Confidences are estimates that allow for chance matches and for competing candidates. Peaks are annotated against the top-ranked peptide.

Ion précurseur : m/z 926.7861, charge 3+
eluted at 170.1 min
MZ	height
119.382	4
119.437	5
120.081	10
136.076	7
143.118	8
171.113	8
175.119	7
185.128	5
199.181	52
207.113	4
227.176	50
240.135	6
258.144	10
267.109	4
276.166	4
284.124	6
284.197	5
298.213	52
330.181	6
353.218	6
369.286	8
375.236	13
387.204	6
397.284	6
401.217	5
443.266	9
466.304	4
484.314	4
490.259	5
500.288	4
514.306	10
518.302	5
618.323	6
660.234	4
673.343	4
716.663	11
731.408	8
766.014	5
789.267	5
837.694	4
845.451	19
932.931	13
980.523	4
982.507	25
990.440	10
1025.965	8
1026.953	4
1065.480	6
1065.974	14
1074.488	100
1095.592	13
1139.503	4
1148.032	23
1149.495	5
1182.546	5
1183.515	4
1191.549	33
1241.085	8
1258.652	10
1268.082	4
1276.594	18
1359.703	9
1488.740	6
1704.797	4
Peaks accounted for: y1 175.119, y2 276.166, y3 375.236, y4 490.259, y5 618.323, y6 731.408, y7 845.451, y8 982.507, y9 1095.592, y10 1258.652, y11 1359.703, y12 1488.740, y14 1704.797, y15 2+ 932.931, y16 2+ 990.440, y17 2+ 1025.965, y18 2+ 1074.488, y19 2+ 1148.032, y20 2+ 1191.549, y21 2+ 1241.085, y22 2+ 1276.594, b2 227.176, b3 298.213, b4 397.284, b5 484.314, y18-H2O 2+ 1065.480, y18-NH3 2+ 1065.974, y19-NH3 2+ 1139.503, y20-H2O 2+ 1182.546, y22-NH3 2+ 1268.082, b5-H2O 466.304, a2 199.181, a4 369.286, AV-CO internal 143.118, AV internal 171.113, IA internal 185.128, AVS-H2O internal 240.135, AVS internal 258.144, PAD internal 284.124, IAV internal 284.197, PADC(+57.02)SE internal 660.234, imm. F 120.081, imm. Y 136.076
Peptide: IIAVSFPADC(+57.02)SEETYLHNLQDVTR - 99%
Molecular formula: C121H188N32O41S; Monoisotopic mass: 2777.3330 Da; Explained intensity: 85%; Bonds covered: 21 of 23; Source protein: Tensin 3 (TNS3, A0A8V0Y2S7); Location: 152-175

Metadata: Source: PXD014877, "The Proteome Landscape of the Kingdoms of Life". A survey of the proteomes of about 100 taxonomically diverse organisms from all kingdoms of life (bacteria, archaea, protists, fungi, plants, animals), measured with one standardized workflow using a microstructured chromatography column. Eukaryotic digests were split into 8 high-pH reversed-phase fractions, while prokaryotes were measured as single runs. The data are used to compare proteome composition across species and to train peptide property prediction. Recorded for this sample: organism: Gallus gallus; fraction: high-pH fraction 7. Enzyme: trypsin. Acquisition details: instrument Q Exactive, fragmentation HCD.